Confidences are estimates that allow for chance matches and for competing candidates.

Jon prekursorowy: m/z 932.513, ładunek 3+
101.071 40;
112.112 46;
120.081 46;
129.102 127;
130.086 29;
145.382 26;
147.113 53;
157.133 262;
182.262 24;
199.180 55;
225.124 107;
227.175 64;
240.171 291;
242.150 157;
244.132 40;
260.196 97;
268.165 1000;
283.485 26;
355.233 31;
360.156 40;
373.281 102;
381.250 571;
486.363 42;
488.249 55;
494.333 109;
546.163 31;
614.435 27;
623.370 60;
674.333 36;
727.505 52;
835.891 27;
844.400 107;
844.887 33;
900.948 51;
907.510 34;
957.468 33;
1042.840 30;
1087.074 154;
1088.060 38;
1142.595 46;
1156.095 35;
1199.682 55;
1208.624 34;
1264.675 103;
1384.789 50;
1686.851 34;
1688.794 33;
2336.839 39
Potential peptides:
* (+26.02)-LQLLEPFDKWDGKDLEDLQILIK - 85%
PTMs: an acetaldehyde adduct on the N-terminus | Monoisotopic mass: 2794.5157 Da | Cleavages seen: 12 of 22 | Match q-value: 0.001 | Protein match: Aconitate hydratase, mitochondrial (ACO2, Q99798) | Location: 565-587 | Species: Homo sapiens | Measured neutral mass: 2794.517 Da | Order not shown by the fragments: L1-Q2, P6-D8, K9-D11, G12-K13, D14-D17, L18-Q19
Peak labels: y1 147.113, y2 260.196, y3 373.281, y4 486.363, y6 727.505, y10 1199.682, y12 1384.789, y15++ 907.510, y18++ 1087.074, y21++ 1264.675, b2 268.165, b3 381.250, b4 494.333, b5 623.370, y1-H2O 129.102, y1-NH3 130.086, y19-H2O++ 1142.595, a1 112.112, a2 240.171, int LL-CO 199.180, int LL 227.175, int QL 242.150, int QLL 355.233, int PFD 360.156, int PFDK 488.249, int PFDKW 674.333, immonium Q 101.071, immonium F 120.081

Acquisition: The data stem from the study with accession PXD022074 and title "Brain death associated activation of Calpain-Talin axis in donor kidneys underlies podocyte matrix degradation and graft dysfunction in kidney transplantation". Sample organism: Homo sapiens. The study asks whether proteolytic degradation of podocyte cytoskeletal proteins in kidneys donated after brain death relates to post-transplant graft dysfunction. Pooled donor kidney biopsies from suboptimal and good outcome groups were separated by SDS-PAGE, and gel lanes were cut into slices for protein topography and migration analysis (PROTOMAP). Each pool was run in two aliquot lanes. The sample: run type: fraction series; material: kidney cortex biopsy, pooled; fraction: gel slice 09. Proteolysis was carried out with trypsin. Mass spectrometer: Q Exactive HF.